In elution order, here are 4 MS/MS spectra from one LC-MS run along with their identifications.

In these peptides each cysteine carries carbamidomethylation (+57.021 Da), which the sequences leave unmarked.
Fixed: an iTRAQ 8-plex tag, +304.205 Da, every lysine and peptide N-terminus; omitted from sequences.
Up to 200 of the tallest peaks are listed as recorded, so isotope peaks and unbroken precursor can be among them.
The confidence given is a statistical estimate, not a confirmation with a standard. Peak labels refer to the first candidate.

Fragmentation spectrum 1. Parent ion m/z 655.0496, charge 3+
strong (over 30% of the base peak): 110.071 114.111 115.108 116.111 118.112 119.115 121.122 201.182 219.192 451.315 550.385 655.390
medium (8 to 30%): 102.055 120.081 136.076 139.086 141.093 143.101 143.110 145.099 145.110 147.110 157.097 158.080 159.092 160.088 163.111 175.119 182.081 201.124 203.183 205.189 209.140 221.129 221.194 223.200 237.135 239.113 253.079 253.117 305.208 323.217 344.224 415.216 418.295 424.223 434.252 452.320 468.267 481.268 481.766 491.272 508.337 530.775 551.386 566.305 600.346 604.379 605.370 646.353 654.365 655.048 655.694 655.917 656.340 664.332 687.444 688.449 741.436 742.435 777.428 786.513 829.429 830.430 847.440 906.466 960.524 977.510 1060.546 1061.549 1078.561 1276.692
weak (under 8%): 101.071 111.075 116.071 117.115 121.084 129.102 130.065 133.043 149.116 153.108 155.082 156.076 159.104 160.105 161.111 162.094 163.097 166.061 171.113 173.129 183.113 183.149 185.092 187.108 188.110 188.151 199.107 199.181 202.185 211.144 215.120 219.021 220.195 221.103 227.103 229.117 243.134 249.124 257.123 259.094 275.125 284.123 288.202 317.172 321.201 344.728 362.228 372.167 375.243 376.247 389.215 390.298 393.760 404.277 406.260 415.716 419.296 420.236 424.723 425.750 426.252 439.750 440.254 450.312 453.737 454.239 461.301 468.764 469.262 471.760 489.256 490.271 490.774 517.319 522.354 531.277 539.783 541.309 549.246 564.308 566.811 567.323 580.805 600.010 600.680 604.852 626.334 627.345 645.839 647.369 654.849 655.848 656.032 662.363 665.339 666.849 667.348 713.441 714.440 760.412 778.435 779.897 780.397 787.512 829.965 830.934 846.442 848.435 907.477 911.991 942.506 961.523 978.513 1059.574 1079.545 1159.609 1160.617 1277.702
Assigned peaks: reporter ion 114.111 | H immonium 110.071 | reporter ion 116.111 | reporter ion 115.108 | y1 451.315 | reporter ion 118.112 | reporter ion 121.122 | reporter ion 119.115 | y2 550.385 | y3 687.444 | y3(2+) 344.224 | p(3+) 655.048 | b7-18 1060.546 | internal LEAT 415.216 | y1+i 452.320 | b3 664.332 | b5 906.466 | b4 777.428 | E immonium 102.055 | b1 434.252 | y3+i 688.449 | b7 1078.561 | y4 786.513 | y2+i 551.386 | b7-18+i 1061.549 | b6 977.510 | b9 1276.692 | b8-18 1159.609 | y4(2+) 393.760 | y3(2+)+i 344.728 | b4+i 778.435 | H immonium+i 111.075 | y4+i 787.512 | b6+i 978.513 | b5+i 907.477 | b9+i 1277.702 | a1 406.260 | reporter ion 117.115 | b3+i 665.339 | b8-18+i 1160.617
Match: ETELEATVVHVK (99%)
Elemental formula: C73[13C]14H147N21[15N]2O27; Monoisotopic mass: 1962.1247 Da; Bonds covered: 10 of 11; Measured neutral mass: 1962.127 Da

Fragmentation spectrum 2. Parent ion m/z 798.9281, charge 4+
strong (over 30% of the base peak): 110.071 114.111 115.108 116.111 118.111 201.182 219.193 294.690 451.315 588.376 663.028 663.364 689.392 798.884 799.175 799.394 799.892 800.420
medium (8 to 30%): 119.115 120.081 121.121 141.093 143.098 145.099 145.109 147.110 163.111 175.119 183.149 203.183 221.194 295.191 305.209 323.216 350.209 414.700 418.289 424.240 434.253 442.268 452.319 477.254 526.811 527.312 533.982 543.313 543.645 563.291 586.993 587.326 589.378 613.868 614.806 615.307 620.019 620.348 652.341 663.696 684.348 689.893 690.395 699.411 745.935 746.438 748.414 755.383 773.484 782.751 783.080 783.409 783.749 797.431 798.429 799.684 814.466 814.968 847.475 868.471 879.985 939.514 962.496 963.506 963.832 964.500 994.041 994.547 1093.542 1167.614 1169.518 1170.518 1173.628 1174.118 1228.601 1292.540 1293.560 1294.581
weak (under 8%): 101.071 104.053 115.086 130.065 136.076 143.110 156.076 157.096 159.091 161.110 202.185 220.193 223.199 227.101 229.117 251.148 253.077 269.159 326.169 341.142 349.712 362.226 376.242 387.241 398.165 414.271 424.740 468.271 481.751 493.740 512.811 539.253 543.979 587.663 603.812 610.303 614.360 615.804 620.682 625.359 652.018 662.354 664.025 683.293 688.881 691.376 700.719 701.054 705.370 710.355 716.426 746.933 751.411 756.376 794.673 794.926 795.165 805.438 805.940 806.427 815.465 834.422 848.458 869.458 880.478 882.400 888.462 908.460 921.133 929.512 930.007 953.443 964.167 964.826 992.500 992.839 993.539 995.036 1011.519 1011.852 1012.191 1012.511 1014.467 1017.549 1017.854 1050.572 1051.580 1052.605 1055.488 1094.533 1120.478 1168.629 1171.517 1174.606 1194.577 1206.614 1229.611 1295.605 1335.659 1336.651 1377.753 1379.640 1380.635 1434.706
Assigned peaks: reporter ion 116.111 | reporter ion 114.111 | reporter ion 115.108 | H immonium 110.071 | y1 451.315 | reporter ion 118.111 | b7(2+) 689.392 | y2 588.376 | b12(3+) 663.028 | b12(3+)+i 663.364 | y2(2+) 294.690 | b8(2+) 745.935 | reporter ion 119.115 | b9(3+) 543.313 | b7(2+)+i 689.893 | reporter ion 121.121 | b4(2+) 526.811 | cleaved tag 305.209 | b15(3+)+2i 783.409 | b15(3+)+i 783.080 | b9(2+) 814.466 | b12(3+)+2i 663.696 | b10(3+) 586.993 | b15(3+) 782.751 | b9(3+)+i 543.645 | b8(2+)+i 746.438 | b1 434.253 | b11(3+) 620.019 | y5 962.496 | y6 1093.542 | y5+i 963.506 | y4(2+) 424.240 | b9(2+)+i 814.968 | b10(3+)+i 587.326 | b11(3+)+i 620.348 | b7(2+)+2i 690.395 | y4 847.475 | y3-17(2+) 350.209 | b15(3+)+3i 783.749 | b4(2+)+i 527.312 | b2 563.291 | b12(2+)+i 994.547 | b12(2+) 994.041 | b15(2+) 1173.628 | y2+i 589.378 | b10(2+) 879.985 | y3-17 699.411 | y2(2+)+i 295.191 | y1+i 452.319 | y8 1335.659 | p-17(4+)+i 794.926 | b4 1052.605 | b9(3+)+2i 543.979 | b10(3+)+2i 587.663 | b9(2+)+2i 815.465 | internal PLD 326.169 | b13(3+) 700.719 | M immonium 104.053 | b13(3+)+i 701.054 | y7 1206.614 | b12(3+)+3i 664.025 | b13(2+) 1050.572 | b11(2+) 929.512 | y12(2+) 908.460 | internal LH 251.148 | y3 716.426 | b11(3+)+2i 620.682 | b11(2+)+i 930.007 | Q immonium 101.071 | y9 1434.706 | y7(2+) 603.812 | y5(2+) 481.751 | b7 1377.753 | p-17(4+) 794.673 | internal LD 229.117 | y4(2+)+i 424.740
Match: EEGKPLDLHMVEIMDMQHK (99%)
Elemental formula: C118[13C]21H230N35[15N]3O40S3; Monoisotopic mass: 3191.6909 Da; Bonds covered: 15 of 18; Measured neutral mass: 3191.683 Da
Apparently also in the isolation window: YSEAIALDPENHVLYSNR, charge 3, m/z 799.08; its peaks: y1 175.119 | y4 539.253 | y5 652.341 | b3 684.348 | y6 751.411 | b4 755.383 | b5 868.471 | y7 888.462 | b8 1167.614 | y10 1228.601

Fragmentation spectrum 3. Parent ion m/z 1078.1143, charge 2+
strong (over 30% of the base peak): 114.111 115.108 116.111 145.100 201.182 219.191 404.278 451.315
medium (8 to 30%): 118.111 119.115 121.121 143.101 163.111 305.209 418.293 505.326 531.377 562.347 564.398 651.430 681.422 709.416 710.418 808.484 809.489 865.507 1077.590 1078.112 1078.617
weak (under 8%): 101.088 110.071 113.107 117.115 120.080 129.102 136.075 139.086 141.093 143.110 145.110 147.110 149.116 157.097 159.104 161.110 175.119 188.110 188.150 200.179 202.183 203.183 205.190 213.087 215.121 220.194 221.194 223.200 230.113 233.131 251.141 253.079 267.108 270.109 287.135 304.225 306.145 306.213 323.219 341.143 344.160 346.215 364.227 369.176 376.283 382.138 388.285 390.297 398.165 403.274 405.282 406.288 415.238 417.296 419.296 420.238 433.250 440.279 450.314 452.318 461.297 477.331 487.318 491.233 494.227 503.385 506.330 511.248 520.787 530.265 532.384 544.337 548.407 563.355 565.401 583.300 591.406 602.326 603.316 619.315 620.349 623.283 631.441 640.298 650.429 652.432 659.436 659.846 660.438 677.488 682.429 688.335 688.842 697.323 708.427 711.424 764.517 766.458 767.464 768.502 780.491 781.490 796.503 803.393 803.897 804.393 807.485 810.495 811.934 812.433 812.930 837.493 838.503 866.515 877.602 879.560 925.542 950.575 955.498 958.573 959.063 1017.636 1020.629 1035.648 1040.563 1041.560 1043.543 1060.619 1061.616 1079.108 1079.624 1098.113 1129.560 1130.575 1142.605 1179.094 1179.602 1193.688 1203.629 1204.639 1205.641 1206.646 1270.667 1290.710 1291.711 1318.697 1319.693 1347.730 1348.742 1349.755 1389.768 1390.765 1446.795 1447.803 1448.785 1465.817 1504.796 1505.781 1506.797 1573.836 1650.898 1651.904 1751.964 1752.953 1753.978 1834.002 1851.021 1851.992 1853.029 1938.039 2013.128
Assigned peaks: reporter ion 114.111 | reporter ion 115.108 | reporter ion 116.111 | b1 404.278 | y1 451.315 | b4 709.416 | p(2+)+i 1078.617 | cleaved tag 305.209 | b5 808.484 | y3 651.430 | reporter ion 118.111 | reporter ion 121.121 | reporter ion 119.115 | a4 681.422 | b3 562.347 | p(2+) 1078.112 | b6 865.507 | b4+i 710.418 | b5+i 809.489 | b2 505.326 | y2 564.398 | y10 1347.730 | a1 376.283 | b1+i 405.282 | y4 766.458 | y5 837.493 | y10+i 1348.742 | y1+i 452.318 | b9 1205.641 | y3+i 652.432 | a5 780.491 | y9 1290.710 | b2-18 487.318 | b6+i 866.515 | a4+i 682.429 | reporter ion 117.115 | b12 1504.796 | internal GPDQ 398.165 | b9+i 1206.646 | y7-17 1061.616 | internal PDQ 341.143 | y11+i 1447.803 | y9+i 1291.711 | y6 950.575 | y11 1446.795 | b3-18 544.337 | internal GPD 270.109 | y10+2i 1349.755 | b2+i 506.330 | y5+i 838.503 | b3+i 563.355 | y2+i 565.401 | b11 1389.768 | a5+i 781.490 | cleaved tag+i 306.213 | y13 1650.898 | b4+2i 711.424 | a2 477.331 | internal TGF 306.145 | reporter ion 113.107 | b5+2i 810.495 | internal VGPD 369.176 | y4+i 767.464 | b1+2i 406.288 | y7-18 1060.619 | b11+i 1390.765 | y13+i 1651.904
Match: VTGFVGPDQLADSLK (99%)
Elemental formula: C83[13C]14H159N23[15N]2O29; Monoisotopic mass: 2154.2146 Da; Bonds covered: 12 of 14; Measured neutral mass: 2154.214 Da

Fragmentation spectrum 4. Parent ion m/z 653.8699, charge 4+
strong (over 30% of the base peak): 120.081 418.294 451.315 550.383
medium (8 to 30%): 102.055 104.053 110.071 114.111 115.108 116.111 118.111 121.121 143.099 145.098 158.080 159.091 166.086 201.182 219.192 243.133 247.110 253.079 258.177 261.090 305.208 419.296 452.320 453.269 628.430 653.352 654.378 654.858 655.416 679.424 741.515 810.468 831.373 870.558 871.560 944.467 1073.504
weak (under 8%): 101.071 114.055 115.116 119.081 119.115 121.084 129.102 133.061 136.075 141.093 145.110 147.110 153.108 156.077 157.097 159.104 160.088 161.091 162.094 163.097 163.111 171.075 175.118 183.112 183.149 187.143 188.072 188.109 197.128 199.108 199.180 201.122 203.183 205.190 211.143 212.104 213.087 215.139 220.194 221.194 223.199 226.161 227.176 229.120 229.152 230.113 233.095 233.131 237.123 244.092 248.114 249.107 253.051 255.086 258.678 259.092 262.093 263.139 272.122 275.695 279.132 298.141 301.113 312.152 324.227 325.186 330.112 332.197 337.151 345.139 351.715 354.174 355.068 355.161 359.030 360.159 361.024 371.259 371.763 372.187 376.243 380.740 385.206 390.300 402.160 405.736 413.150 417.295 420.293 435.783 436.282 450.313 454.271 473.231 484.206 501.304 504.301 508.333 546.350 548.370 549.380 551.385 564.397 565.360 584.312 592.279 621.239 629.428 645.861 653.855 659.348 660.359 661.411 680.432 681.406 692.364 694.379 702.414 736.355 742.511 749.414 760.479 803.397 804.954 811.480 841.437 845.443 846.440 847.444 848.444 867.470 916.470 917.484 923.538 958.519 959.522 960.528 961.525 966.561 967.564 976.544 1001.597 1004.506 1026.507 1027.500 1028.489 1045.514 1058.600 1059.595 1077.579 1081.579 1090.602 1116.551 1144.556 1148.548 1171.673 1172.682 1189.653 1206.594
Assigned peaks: b1 418.294 | y1 451.315 | y2 550.383 | reporter ion 116.111 | reporter ion 114.111 | b3 628.430 | b5 870.558 | M immonium 104.053 | reporter ion 115.108 | y4 810.468 | cleaved tag 305.208 | b1+i 419.296 | E immonium 102.055 | reporter ion 118.111 | y3 679.424 | y1+i 452.320 | reporter ion 121.121 | b4 741.515 | b5+i 871.560 | internal PILE 453.269 | reporter ion 119.115 | b3+i 629.428 | b6 1001.597 | y2+i 551.385 | a1 390.300 | Q immonium 101.071 | y3-18 661.411 | internal DGV 272.122 | y2(2+) 275.695 | y3+i 680.432 | internal PIL 324.227 | internal TQD 345.139 | b8-18 1171.673 | y4(2+) 405.736 | y7 1081.579 | internal PILEM 584.312 | y6 966.561 | internal QDG 301.113 | y6+i 967.564 | internal VME 360.159 | b8-18+i 1172.682 | reporter ion 115.116 | internal TQDG 402.160 | y1(2+) 226.161 | internal PILE+i 454.271
Match: IPILEMSTLTQDGVMEVK (99%)
Elemental formula: C101[13C]14H198N26[15N]2O35S2; Monoisotopic mass: 2611.4426 Da; Bonds covered: 11 of 17; Measured neutral mass: 2611.450 Da

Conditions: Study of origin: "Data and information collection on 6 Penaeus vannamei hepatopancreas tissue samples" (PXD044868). Derived from Penaeus vannamei. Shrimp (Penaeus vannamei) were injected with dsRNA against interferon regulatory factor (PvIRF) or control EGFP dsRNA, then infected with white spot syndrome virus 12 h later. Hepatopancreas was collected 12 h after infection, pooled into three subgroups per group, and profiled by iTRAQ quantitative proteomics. Recorded for this sample: material: hepatopancreas; treatment: white spot syndrome virus infection; time: 12 h post infection. Cleavage enzyme: trypsin. For these measurements the instrument was Q Exactive HF.